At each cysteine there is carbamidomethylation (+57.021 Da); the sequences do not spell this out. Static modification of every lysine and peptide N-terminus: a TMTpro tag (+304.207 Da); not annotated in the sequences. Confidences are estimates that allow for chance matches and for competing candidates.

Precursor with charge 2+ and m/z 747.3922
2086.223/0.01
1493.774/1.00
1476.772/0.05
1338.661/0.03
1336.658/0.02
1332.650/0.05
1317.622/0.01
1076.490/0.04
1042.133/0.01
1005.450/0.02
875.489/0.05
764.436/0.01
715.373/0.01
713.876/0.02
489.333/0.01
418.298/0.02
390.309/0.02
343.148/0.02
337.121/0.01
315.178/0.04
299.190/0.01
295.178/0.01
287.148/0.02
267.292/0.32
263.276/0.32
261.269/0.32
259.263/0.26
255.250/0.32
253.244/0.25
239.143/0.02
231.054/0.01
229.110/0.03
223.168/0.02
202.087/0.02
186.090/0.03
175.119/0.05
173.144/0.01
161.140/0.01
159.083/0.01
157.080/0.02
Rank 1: IASNGQICNGR
P(correct): 0.80
Fragment ions: 175.119 [y(1)] | 1005.450 [y(9)] | 1076.490 [y(10)] | 418.298 [b(1)] | 489.333 [b(2)] | 875.489 [b(6)] | 1493.774 [precursor]

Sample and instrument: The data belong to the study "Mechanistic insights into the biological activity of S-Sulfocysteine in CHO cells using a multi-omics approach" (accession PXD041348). This one is from Cricetulus griseus. For digestion, trypsin was used. Instrument: timsTOF Pro.